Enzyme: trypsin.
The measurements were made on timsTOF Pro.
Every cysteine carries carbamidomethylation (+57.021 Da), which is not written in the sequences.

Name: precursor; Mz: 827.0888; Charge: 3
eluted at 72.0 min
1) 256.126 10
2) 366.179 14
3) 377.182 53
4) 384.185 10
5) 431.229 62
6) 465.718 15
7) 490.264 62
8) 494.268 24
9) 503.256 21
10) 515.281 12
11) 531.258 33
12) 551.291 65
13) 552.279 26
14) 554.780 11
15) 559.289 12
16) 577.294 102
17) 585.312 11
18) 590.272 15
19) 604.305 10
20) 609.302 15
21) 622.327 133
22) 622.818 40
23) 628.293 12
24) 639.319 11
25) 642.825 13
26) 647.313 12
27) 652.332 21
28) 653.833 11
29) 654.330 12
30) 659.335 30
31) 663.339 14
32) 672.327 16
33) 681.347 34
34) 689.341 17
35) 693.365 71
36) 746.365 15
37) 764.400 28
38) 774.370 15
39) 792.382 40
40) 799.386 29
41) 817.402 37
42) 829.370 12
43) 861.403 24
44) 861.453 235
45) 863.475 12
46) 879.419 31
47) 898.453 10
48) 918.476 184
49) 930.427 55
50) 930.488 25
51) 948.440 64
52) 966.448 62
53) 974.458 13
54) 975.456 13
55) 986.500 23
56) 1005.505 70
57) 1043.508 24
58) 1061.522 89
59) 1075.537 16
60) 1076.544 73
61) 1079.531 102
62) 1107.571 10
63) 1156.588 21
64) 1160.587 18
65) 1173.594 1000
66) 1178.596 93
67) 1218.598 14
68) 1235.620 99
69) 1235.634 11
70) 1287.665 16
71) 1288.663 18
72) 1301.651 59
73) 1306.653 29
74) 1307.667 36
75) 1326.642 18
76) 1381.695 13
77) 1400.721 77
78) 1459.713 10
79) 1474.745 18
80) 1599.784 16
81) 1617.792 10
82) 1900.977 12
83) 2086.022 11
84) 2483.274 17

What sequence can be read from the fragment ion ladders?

The uncharged mass of the precursor at m/z 827.0888 (3+) is 2478.245 Da.

From a start of water plus a proton (19.018), the y ions read from the C-terminal end:
y? 494.268: +475.250 = a gap, left open
y? 551.291: +57.023 = G
y? 622.327: +71.036 = A
y? 693.365: +71.038 = A
y? 764.400: +71.035 = A
y? 861.453: +97.053 = P
y? 918.476: +57.023 = G
y? 1005.505: +87.029 = S
y? 1076.544: +71.039 = A
y? 1173.594: +97.050 = P
y? 1301.651: +128.057 = a gap that may be Q, or A + G (this step gives no order)
y? 1400.721: +99.070 = V
From the final y ion to the whole peptide (MH+): 1078.53 = a gap, left open

b series (read from the N-terminus; start 1.007, a proton):
b? 377.182: +376.175 = a gap, left open
b? 490.264: +113.082 = L/I
b? 577.294: +87.030 = S
b? 792.382: +215.088 = a gap that may be N + T, or Q + S (this step gives no order)
b? 879.419: +87.037 = S
b? 966.448: +87.029 = S
b? 1079.531: +113.083 = L/I
b? 1178.596: +99.065 = V
b? 1235.620: +57.024 = G
b? 1306.653: +71.033 = A
b? 1474.745: +168.092 = a gap that may be A + P (this step gives no order)

Combined: (376.175 Da)LS(215.088 Da)SSLVGAPASGPAAAG(475.250 Da). These steps give only the mass of each gap. L is written for L/I.

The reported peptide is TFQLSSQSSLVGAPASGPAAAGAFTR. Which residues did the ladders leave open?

376.175 = TFQ (calculated 376.175)
215.088 = SQ (calculated 215.091)
475.250 = AFTR (calculated 475.254)
The whole peptide comes to 2478.250 Da, against 2478.245 measured.

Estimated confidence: 0.99
Ions assigned: {"256.126": "int PAS", "377.182": "b3", "431.229": "y9^2", "490.264": "b4", "494.268": "y4", "503.256": "y11^2", "551.291": "y5", "559.289": "b5-H2O", "577.294": "b5", "622.327": "y6", "622.818": "y14^2", "693.365": "y7", "764.400": "y8", "774.370": "b7-H2O", "792.382": "b7", "861.403": "b8-H2O", "861.453": "y9", "879.419": "b8", "918.476": "y10", "948.440": "b9-H2O", "966.448": "b9", "986.500": "y22-H2O^2", "1005.505": "y11", "1061.522": "b10-H2O", "1076.544": "y12", "1079.531": "b10", "1160.587": "b11-H2O", "1173.594": "y13", "1178.596": "b11", "1218.598": "b12-NH3", "1235.620": "b12", "1301.651": "y15", "1306.653": "b13", "1307.667": "b13 iso1", "1400.721": "y16", "1474.745": "b15"}